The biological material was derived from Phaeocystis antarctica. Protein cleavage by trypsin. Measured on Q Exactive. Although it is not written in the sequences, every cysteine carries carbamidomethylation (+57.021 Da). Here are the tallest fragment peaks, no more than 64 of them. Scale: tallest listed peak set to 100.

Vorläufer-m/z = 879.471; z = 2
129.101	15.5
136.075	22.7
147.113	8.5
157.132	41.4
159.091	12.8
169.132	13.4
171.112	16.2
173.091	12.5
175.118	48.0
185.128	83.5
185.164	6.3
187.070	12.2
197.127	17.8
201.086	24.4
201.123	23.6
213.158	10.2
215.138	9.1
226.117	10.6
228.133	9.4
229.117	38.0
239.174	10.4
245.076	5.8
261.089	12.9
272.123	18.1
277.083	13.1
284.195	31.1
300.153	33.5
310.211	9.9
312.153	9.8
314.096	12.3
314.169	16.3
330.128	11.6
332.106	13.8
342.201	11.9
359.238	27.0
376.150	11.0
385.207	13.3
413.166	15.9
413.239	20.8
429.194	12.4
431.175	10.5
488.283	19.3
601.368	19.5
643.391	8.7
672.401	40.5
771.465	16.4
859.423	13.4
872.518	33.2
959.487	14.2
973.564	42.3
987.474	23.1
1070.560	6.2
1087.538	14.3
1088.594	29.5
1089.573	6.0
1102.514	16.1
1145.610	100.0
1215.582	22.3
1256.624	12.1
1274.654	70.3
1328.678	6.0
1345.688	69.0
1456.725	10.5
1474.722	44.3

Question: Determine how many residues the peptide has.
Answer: Residues: 17.

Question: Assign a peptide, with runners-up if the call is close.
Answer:
* ALVEAEGDTTVALEALR: 99%

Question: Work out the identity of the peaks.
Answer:
175.118 y1 +R
359.238 y3 +AL
488.283 y4 +E
601.368 y5 +L
672.401 y6 +A
771.465 y7 +V
872.518 y8 +T
973.564 y9 +T
1088.594 y10 +D
1145.610 y11 +G
1274.654 y12 +E
1345.688 y13 +A
1474.722 y14 +E
185.128 b2 +AL
284.195 b3 +V
413.239 b4 +E
987.474 b10
1256.624 y12-H2O
1328.678 y13-NH3
1456.725 y14-H2O
157.132 a2
171.112 internal VA
173.091 internal EA-CO
185.164 internal LV-CO
187.070 internal EG
201.086 internal EA
201.123 internal TV
213.158 internal LV
229.117 internal VE
300.153 internal VEA
314.169 internal ALE
330.128 internal EAE
342.201 internal LVE
385.207 internal ALEA
429.194 internal VEAE

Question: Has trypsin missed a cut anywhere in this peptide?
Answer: None present.

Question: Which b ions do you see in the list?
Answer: b2, b3, b4 and b10.

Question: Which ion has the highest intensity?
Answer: Identity of m/z 1145.610: y11 - the last 11 residues (GDTTVALEALR), charge 1+.